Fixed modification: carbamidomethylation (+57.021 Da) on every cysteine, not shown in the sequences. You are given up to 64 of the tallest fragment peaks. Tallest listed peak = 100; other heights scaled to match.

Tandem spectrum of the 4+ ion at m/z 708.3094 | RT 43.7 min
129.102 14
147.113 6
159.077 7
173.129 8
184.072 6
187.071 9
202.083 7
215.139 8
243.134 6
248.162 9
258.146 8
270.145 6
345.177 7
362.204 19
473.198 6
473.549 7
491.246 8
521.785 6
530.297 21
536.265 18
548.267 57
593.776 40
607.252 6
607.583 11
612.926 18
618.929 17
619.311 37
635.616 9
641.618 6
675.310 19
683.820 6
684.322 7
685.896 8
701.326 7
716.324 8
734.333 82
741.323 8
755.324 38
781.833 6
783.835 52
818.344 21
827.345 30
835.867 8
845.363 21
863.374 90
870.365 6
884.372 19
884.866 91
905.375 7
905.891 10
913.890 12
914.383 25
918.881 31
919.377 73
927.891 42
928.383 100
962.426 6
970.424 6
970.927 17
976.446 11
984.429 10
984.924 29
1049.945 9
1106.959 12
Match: VSENRDRVDDYCGSNSLEDAGENTK, secure
Modifications: only the fixed ones
Molecular formula: C111H176N36O49S
Theoretical neutral mass: 2829.2108 Da
Intensity explained: 62%
Backbone bonds with an ion: 17 of 24
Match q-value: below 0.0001
Protein: Uncharacterized protein LOC113496134 (LOC113496134, A0A7E5VRY9)
Residues: 14-38
Taxon: Trichoplusia ni
Measured neutral mass: 2829.208 Da
Residues whose order the peaks leave open: V1-D6, R7-D9
Peak assignments: 129.102 = y1-H2O | 147.113 = y1 | 159.077 = int DA-CO | 184.072 = int SN-H2O | 187.071 = int DA | 202.083 = int SN | 215.139 = int LE-CO | 243.134 = int LE | 248.162 = y2 | 345.177 = y3-NH3 | 362.204 = y3 | 491.246 = y4 | 536.265 = b9^2 | 548.267 = y5 | 593.776 = b10^2 | 618.929 = b16^3 | 619.311 = y6 | 675.310 = b11^2 | 701.326 = b6 | 716.324 = y7-H2O | 734.333 = y7 | 755.324 = b12^2 | 783.835 = b13^2 | 818.344 = b14-H2O^2 | 827.345 = b14^2 | 845.363 = y8-H2O | 863.374 = y8 | 884.372 = b15^2 | 918.881 = b16-H2O^2 | 919.377 = b16-NH3^2 | 927.891 = b16^2 | 984.429 = b17^2

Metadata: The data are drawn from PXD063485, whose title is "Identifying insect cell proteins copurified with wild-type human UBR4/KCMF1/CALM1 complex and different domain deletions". The sample was obtained from Trichoplusia ni. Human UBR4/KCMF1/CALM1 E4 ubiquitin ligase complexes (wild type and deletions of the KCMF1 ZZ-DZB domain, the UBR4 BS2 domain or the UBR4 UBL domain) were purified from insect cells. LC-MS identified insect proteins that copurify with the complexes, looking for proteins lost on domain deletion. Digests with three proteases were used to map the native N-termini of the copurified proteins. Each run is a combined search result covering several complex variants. Digestion was done with trypsin. Instrument: Orbitrap Exploris 480 (fragmentation by HCD).